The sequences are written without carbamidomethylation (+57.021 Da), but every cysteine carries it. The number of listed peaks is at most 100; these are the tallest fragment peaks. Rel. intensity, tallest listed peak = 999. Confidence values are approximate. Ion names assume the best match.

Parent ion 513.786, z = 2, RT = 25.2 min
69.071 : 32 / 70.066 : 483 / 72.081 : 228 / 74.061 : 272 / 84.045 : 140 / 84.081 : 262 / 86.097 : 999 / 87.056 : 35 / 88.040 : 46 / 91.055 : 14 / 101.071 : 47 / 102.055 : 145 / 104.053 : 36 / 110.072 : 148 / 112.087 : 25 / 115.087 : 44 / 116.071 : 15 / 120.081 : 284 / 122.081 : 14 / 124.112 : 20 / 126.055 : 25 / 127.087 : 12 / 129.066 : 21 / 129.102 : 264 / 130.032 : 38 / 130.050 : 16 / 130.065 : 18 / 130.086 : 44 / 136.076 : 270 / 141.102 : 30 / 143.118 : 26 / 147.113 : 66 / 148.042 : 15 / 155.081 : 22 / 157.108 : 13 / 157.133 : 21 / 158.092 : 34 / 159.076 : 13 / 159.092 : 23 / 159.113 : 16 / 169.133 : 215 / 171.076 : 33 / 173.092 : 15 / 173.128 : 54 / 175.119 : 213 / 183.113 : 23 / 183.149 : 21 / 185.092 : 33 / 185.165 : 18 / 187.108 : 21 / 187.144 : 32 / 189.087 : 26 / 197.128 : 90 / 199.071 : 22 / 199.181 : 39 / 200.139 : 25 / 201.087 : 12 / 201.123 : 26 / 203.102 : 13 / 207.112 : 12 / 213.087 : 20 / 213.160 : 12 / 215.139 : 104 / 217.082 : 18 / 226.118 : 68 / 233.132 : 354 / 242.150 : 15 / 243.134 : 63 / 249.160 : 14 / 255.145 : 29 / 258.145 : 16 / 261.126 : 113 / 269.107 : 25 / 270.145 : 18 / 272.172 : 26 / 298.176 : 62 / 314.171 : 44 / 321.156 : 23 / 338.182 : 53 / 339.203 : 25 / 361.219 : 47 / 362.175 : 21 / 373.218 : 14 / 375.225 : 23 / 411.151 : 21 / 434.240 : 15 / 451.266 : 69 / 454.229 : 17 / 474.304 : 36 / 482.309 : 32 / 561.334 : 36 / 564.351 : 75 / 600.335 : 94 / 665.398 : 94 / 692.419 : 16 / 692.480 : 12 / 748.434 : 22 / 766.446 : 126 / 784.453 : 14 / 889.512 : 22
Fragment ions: 175.119 y1; 338.182 y2; 451.266 y3; 564.351 y4; 665.398 y5; 766.446 y6; 261.126 b2; 362.175 b3; 157.108 y1-H2O; 158.092 y1-NH3; 321.156 y2-NH3; 434.240 y3-NH3; 748.434 y6-H2O; 197.128 b2-CH4SO; 298.176 b3-CH4SO; 233.132 a2; 74.061 T immonium; 86.097 L/I immonium; 104.053 M immonium; 112.087 R-NH3 immonium; 136.076 Y immonium
Top hit: M[Oxidation]LTTLIYR
Match probability: 0.50
Alternative assignments: M[Oxidation]LTTIIYR 0.50

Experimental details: The digestion used trypsin. Acquired on Q Exactive HF.